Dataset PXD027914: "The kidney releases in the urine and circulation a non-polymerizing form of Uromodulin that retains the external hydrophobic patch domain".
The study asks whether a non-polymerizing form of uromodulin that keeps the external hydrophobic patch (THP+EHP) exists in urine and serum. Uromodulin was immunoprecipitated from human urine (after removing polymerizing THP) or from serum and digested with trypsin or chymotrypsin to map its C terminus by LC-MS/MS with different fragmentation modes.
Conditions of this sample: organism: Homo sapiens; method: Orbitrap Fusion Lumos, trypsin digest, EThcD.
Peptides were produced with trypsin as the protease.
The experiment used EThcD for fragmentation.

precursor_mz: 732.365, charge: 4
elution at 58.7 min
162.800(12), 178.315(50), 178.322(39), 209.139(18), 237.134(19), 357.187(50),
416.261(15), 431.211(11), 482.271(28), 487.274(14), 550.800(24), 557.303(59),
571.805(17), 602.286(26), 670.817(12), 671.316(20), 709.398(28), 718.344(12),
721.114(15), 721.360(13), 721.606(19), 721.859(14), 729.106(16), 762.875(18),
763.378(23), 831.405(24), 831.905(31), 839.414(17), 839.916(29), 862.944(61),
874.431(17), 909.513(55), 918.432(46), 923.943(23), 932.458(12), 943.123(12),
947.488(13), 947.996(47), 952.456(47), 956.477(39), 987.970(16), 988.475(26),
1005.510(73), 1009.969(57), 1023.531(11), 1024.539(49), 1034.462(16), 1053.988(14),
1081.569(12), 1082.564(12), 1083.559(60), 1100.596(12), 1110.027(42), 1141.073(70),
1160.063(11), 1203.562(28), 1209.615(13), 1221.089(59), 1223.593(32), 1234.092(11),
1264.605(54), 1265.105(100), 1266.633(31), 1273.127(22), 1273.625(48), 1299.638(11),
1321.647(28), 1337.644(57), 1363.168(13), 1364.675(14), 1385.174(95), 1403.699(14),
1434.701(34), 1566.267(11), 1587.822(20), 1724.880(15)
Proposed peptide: HVEVQVLSDGQGHAIHLGDRDC[+57.0215]SLQR [confident]
Modifications: carbamidomethylation on C22
Explained intensity: 72%
Backbone bonds with an ion: 19 of 25
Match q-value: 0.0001
Observed mass: 2925.431 Da
Explained peaks:
  209.139 a2
  237.134 b2
  416.261 y3
  482.271 c4
  487.274 z4
  602.286 z10(2+)
  670.817 z11(2+)
  709.398 c6
  762.875 z13(2+)
  763.378 z13(2+) iso1
  831.405 z14(2+)
  831.905 z14(2+) iso1
  839.414 y14(2+)
  839.916 y14(2+) iso1
  862.944 c16(2+)
  909.513 c8
  918.432 z7
  923.943 z16(2+)
  947.996 c18(2+)
  952.456 z17(2+)
  988.475 b19-17(2+)
  1005.510 c19(2+)
  1009.969 z18(2+)
  1023.531 c9-1
  1024.539 c9
  1034.462 z8+1
  1081.569 c10
  1082.564 c10 iso1
  1083.559 c20(2+)
  1110.027 z20(2+)
  1141.073 c21(2+)
  1203.562 z10
  1209.615 c11
  1221.089 c22(2+)
  1223.593 z22(2+)
  1264.605 c23(2+)
  1265.105 c23(2+) iso1
  1266.633 c12
  1273.127 z23(2+)
  1273.625 z23(2+) iso1
  1337.644 z24(2+)
  1385.174 c25(2+)
  1403.699 c13
  1587.822 c15
  1724.880 c16